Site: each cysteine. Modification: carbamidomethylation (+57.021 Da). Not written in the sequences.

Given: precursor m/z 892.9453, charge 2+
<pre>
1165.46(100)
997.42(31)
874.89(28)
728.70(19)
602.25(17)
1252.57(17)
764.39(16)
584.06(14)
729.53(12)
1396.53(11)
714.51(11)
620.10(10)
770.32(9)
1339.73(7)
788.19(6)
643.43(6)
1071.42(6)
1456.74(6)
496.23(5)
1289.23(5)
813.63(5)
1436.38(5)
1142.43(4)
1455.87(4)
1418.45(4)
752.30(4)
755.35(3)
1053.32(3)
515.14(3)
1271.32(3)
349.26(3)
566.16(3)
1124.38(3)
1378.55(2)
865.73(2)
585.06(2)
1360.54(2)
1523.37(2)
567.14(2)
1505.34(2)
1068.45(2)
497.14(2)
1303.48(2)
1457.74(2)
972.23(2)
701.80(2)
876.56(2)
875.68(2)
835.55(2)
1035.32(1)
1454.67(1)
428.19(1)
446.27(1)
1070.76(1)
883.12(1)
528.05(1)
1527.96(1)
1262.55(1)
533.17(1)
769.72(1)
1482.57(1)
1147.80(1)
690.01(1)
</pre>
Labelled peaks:
349.26 y3
496.23 y4
497.14 y4 M+1
515.14 b6-18
602.25 b7-18
620.10 b7
643.43 y5
714.51 y6
755.35 y15-18^2+
764.39 y15^2+
770.32 b9-18
788.19 b9
997.42 y9
1053.32 b12-18
1071.42 b12
1124.38 b13-18
1142.43 b13
1165.46 y11
1252.57 y12
1271.32 b14-18
1339.73 y13
1378.55 y14-18
1396.53 y14
1418.45 b15-18
1436.38 b15
Best hit: GTVMGSSPAPSVAFFSSR
Probability: 0.99
PTMs: none | Elemental formula: C78H121N21O25S | Calculated mass: 1783.8563 Da | Mass error: +11.0 ppm | Bond coverage: 10 of 17 | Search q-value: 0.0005 | Source protein: Os03g0119300 protein (Os03g0119300, A0A0P0VSB5) | Taxon: Oryza sativa | Neutral mass: 1783.876 Da

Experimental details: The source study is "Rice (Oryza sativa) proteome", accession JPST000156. The sample analysed here came from Oryza sativa. Conditions of this sample: material: undifferentiated cultured cells; extract: tryptic digest; fraction: IEF fraction 5. Digest: trypsin. The instrument used was LTQ Orbitrap. MS2 resolution: low (0.5 m/z tolerance).